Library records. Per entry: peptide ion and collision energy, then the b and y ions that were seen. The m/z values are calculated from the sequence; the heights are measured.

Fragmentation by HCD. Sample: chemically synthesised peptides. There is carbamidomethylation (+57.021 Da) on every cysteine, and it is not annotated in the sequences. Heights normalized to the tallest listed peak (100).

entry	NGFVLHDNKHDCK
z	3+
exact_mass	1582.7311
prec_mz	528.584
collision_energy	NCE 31
147.113 (rel. 7) (y1)
172.072 (rel. 29) (b2)
280.118 (rel. 11) (y4++)
307.143 (rel. 62) (y2)
319.140 (rel. 35) (b3)
344.166 (rel. 2) (y5++)
401.187 (rel. 24) (y6++)
418.208 (rel. 4) (b4)
422.170 (rel. 13) (y3)
458.701 (rel. 5) (y7++)
527.230 (rel. 77) (y8++)
559.229 (rel. 24) (y4)
583.772 (rel. 76) (y9++)
633.306 (rel. 100) (y10++)
639.305 (rel. 10) (b11++)
668.352 (rel. 1) (b6)
687.324 (rel. 4) (y5)
706.841 (rel. 46) (y11++)
719.320 (rel. 2) (b12++)
735.351 (rel. 56) (y12++)
783.378 (rel. 4) (b7)
801.367 (rel. 8) (y6)
916.394 (rel. 13) (y7)
1053.453 (rel. 7) (y8)
1166.537 (rel. 3) (y9)

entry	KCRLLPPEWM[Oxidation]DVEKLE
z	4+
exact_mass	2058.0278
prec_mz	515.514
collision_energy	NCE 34
148.060 (rel. 66) (y1)
261.145 (rel. 23) (y2)
279.663 (rel. 1) (b4++)
309.179 (rel. 3) (y5++)
336.205 (rel. 13) (b5++)
384.731 (rel. 27) (b6++)
389.239 (rel. 21) (y3)
394.215 (rel. 4) (b9+++)
433.257 (rel. 21) (b7++)
440.210 (rel. 3) (y7++)
443.227 (rel. 5) (b10+++)
445.234 (rel. 4) (b3)
481.569 (rel. 1) (b11+++)
497.779 (rel. 100) (b8++)
518.282 (rel. 41) (y4)
558.318 (rel. 3) (b4)
590.818 (rel. 65) (b9++)
600.304 (rel. 14) (b14+++)
617.350 (rel. 13) (y5)
664.336 (rel. 6) (b10++)
671.402 (rel. 30) (b5)
721.850 (rel. 14) (b11++)
732.377 (rel. 29) (y6)
768.455 (rel. 4) (b6)
771.384 (rel. 6) (b12++)
879.413 (rel. 4) (y7)
994.550 (rel. 10) (b8)

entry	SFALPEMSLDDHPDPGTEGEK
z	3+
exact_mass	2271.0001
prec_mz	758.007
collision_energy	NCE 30
147.113 (rel. 8) (y1)
235.108 (rel. 73) (b2)
306.145 (rel. 100) (b3)
333.177 (rel. 10) (y3)
419.229 (rel. 3) (b4)
563.267 (rel. 2) (y5)
705.313 (rel. 2) (y13++)
717.341 (rel. 72) (y7)
748.829 (rel. 6) (y14++)
814.349 (rel. 15) (y15++)
832.368 (rel. 3) (y8)
878.870 (rel. 7) (y16++)
927.397 (rel. 98) (y17++)
929.421 (rel. 20) (y9)
983.939 (rel. 6) (y18++)
1019.457 (rel. 7) (y19++)
1066.480 (rel. 7) (y10)
1181.507 (rel. 2) (y11)
1296.534 (rel. 3) (y12)

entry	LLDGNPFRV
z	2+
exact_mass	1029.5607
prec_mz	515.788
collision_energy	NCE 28
118.086 (rel. 2) (y1)
227.175 (rel. 18) (b2)
259.658 (rel. 1) (y4++)
274.187 (rel. 2) (y2)
342.202 (rel. 5) (b3)
399.224 (rel. 1) (b4)
421.256 (rel. 1) (y3)
457.248 (rel. 1) (b8++)
459.246 (rel. 2) (y8++)
513.267 (rel. 2) (b5)
518.309 (rel. 31) (y4)
632.352 (rel. 5) (y5)
689.373 (rel. 24) (y6)
804.400 (rel. 100) (y7)
917.484 (rel. 18) (y8)

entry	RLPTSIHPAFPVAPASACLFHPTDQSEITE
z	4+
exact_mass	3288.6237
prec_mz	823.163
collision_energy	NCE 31
148.060 (rel. 29) (y1)
249.108 (rel. 100) (y2)
269.161 (rel. 1) (b7+++)
270.192 (rel. 2) (b2)
362.192 (rel. 6) (y3)
403.238 (rel. 32) (b7++)
451.764 (rel. 9) (b8++)
487.283 (rel. 58) (b9++)
519.296 (rel. 2) (b15+++)
555.325 (rel. 3) (b5)
560.817 (rel. 91) (b10++)
609.343 (rel. 13) (b11++)
658.877 (rel. 41) (b12++)
668.409 (rel. 17) (b6)
694.396 (rel. 80) (b13++)
757.733 (rel. 1) (b21+++)
778.441 (rel. 9) (b15++)
805.468 (rel. 53) (b7)
821.957 (rel. 4) (b16++)
823.767 (rel. 2) (b23+++)
857.475 (rel. 4) (b17++)
862.109 (rel. 4) (b24+++)
933.806 (rel. 3) (b26+++)
937.491 (rel. 4) (b18++)
973.558 (rel. 10) (b9)
976.820 (rel. 9) (b27+++)
994.033 (rel. 3) (b19++)
1014.515 (rel. 3) (b28+++)
1067.567 (rel. 3) (b20++)
1120.626 (rel. 26) (b10)
1136.096 (rel. 4) (b21++)
1316.747 (rel. 4) (b12)
1387.784 (rel. 10) (b13)
1464.727 (rel. 4) (b27++)

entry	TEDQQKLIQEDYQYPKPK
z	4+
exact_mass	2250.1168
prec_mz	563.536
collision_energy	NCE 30
147.113 (rel. 35) (y1)
231.098 (rel. 40) (b2)
244.166 (rel. 100) (y2)
346.124 (rel. 9) (b3)
372.261 (rel. 9) (y3)
462.253 (rel. 10) (y7++)
469.313 (rel. 71) (y4)
470.242 (rel. 8) (y11+++)
584.288 (rel. 20) (y9++)
607.307 (rel. 11) (b10++)
632.377 (rel. 42) (y5)
648.317 (rel. 20) (y10++)
664.820 (rel. 30) (b11++)
674.349 (rel. 48) (y16+++)
717.364 (rel. 13) (y17+++)
730.337 (rel. 13) (b6)
760.435 (rel. 18) (y6)
843.421 (rel. 20) (b7)
1038.526 (rel. 14) (y8)

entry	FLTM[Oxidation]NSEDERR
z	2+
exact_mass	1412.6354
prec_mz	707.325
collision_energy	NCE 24
175.119 (rel. 38) (y1)
261.160 (rel. 14) (b2)
331.220 (rel. 75) (y2)
460.263 (rel. 100) (y3)
575.290 (rel. 21) (y4)
577.249 (rel. 14) (y9++)
954.387 (rel. 26) (b8)
1083.430 (rel. 16) (b9)
1239.531 (rel. 18) (b10)

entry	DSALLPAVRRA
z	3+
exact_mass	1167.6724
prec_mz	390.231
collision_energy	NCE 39
203.066 (rel. 16) (b2)
246.156 (rel. 6) (y2)
251.166 (rel. 1) (y4++)
274.103 (rel. 1) (b3)
286.685 (rel. 2) (y5++)
335.211 (rel. 100) (y6++)
391.753 (rel. 48) (y7++)
402.257 (rel. 1) (y3)
448.295 (rel. 58) (y8++)
483.814 (rel. 26) (y9++)
501.326 (rel. 3) (y4)
527.330 (rel. 2) (y10++)
572.363 (rel. 5) (y5)
669.415 (rel. 35) (y6)
782.500 (rel. 3) (y7)

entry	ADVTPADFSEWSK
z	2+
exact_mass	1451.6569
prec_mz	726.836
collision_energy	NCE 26
147.113 (rel. 2) (y1)
187.071 (rel. 5) (b2)
234.145 (rel. 3) (y2)
286.140 (rel. 28) (b3)
387.187 (rel. 44) (b4)
420.224 (rel. 4) (y3)
484.240 (rel. 1) (b5)
485.219 (rel. 1) (y8++)
533.746 (rel. 55) (y9++)
549.267 (rel. 2) (y4)
555.277 (rel. 1) (b6)
584.269 (rel. 23) (y10++)
633.804 (rel. 1) (y11++)
636.299 (rel. 4) (y5)
670.304 (rel. 1) (b7)
783.367 (rel. 5) (y6)
817.373 (rel. 1) (b8)
898.394 (rel. 7) (y7)
969.431 (rel. 6) (y8)
1066.484 (rel. 100) (y9)
1167.532 (rel. 14) (y10)
1219.527 (rel. 1) (b11)
1266.600 (rel. 2) (y11)

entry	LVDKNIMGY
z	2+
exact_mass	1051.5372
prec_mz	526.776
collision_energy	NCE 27
182.081 (rel. 35) (y1)
213.160 (rel. 27) (b2)
239.103 (rel. 64) (y2)
342.208 (rel. 1) (b6++)
370.143 (rel. 11) (y3)
407.728 (rel. 1) (b7++)
436.239 (rel. 2) (b8++)
456.282 (rel. 2) (b4)
470.234 (rel. 2) (y8++)
483.227 (rel. 1) (y4)
570.325 (rel. 7) (b5)
597.270 (rel. 1) (y5)
683.409 (rel. 31) (b6)
725.365 (rel. 6) (y6)
814.449 (rel. 44) (b7)
840.392 (rel. 100) (y7)
871.471 (rel. 19) (b8)
939.460 (rel. 19) (y8)

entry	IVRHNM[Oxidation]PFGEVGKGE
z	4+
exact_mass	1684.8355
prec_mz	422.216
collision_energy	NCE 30
148.060 (rel. 9) (y1)
205.082 (rel. 2) (y2)
213.160 (rel. 3) (b2)
245.137 (rel. 11) (y5++)
256.471 (rel. 4) (b6+++)
310.685 (rel. 22) (b5++)
333.177 (rel. 11) (y3)
369.261 (rel. 4) (b3)
384.203 (rel. 100) (b6++)
390.198 (rel. 87) (y4)
432.729 (rel. 12) (b7++)
489.267 (rel. 25) (y5)
506.263 (rel. 15) (b8++)
534.774 (rel. 33) (b9++)
599.295 (rel. 32) (b10++)
620.363 (rel. 11) (b5)
767.398 (rel. 21) (b6)

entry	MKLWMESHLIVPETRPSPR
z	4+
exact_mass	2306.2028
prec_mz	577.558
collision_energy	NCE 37
175.119 (rel. 32) (y1)
260.143 (rel. 20) (b2)
272.172 (rel. 30) (y2)
357.206 (rel. 88) (y6++)
373.227 (rel. 24) (b3)
456.257 (rel. 26) (y4)
467.937 (rel. 12) (y12+++)
470.254 (rel. 58) (y8++)
496.948 (rel. 10) (y13+++)
519.788 (rel. 42) (y9++)
522.244 (rel. 7) (b8++)
539.962 (rel. 8) (y14+++)
576.330 (rel. 100) (y10++)
583.642 (rel. 31) (y15+++)
632.872 (rel. 90) (y11++)
645.668 (rel. 25) (y16+++)
683.363 (rel. 29) (y17+++)
690.347 (rel. 7) (b5)
701.402 (rel. 42) (y12++)
744.918 (rel. 65) (y13++)
809.439 (rel. 60) (y14++)
819.389 (rel. 6) (b6)
874.959 (rel. 76) (y15++)
939.501 (rel. 27) (y8)
967.999 (rel. 15) (y16++)
1024.541 (rel. 7) (y17++)
1038.569 (rel. 12) (y9)

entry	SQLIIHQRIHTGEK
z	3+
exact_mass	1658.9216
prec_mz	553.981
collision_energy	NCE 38
147.113 (rel. 27) (y1)
216.098 (rel. 100) (b2)
276.155 (rel. 3) (y2)
329.182 (rel. 24) (b3)
333.177 (rel. 19) (y3)
434.225 (rel. 27) (y4)
484.767 (rel. 6) (y8++)
553.297 (rel. 61) (y9++)
571.283 (rel. 8) (y5)
609.839 (rel. 38) (y10++)
666.381 (rel. 29) (y11++)
684.367 (rel. 7) (y6)
722.923 (rel. 39) (y12++)
968.527 (rel. 23) (y8)
1105.586 (rel. 22) (y9)
1218.670 (rel. 8) (y10)